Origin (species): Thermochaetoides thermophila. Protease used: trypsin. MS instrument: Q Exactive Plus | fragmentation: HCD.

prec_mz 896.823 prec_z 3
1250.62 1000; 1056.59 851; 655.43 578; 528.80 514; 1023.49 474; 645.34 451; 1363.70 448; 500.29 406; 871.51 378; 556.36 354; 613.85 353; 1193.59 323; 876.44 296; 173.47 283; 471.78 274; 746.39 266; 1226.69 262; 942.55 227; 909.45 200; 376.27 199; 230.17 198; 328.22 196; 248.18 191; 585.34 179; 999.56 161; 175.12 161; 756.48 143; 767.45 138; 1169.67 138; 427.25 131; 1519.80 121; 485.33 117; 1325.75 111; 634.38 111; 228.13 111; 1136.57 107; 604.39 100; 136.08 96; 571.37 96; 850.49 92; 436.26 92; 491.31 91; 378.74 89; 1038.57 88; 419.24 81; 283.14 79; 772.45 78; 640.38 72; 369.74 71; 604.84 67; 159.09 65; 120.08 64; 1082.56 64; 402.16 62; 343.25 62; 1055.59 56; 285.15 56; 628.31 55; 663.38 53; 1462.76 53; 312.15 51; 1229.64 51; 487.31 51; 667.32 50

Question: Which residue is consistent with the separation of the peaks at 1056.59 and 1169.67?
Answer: Gap: 113.08 | Match: leucine or isoleucine (L/I) | Residue mass: 113.08

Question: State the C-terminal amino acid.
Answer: R, arginine.

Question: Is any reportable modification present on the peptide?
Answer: Yes, the peptide has a TMT 6/10/11-plex tag on the N-terminus and deamidation on N7.

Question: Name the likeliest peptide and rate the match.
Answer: (tmt)-LAAAVTN(deam)AGGLGVLGGINYTPEMLR (confident, 99%)

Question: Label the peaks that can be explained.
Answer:
y11 1250.62
b10 1056.59
b5 655.43
y8 1023.49
y5 645.34
y12 1363.70
b7 871.51
b4 556.36
y10 1193.59
y6 746.39
b12 1226.69
b8 942.55
y7 909.45
whole tag 230.17
b9 999.56
y1 175.12
b6 756.48
b11 1169.67
y14 1519.80
b3 485.33
b13 1325.75
int. IN 228.13
y9 1136.57
immonium Y 136.08
b10-18 1038.57
y3 419.24
b1 343.25
int. GIN 285.15
y5-17 628.31
y13 1462.76

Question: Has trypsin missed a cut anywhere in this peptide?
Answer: Count: 0.

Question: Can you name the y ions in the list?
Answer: y1, y3, y5, y6, y7, y8, y9, y10, y11, y12, y13 and y14.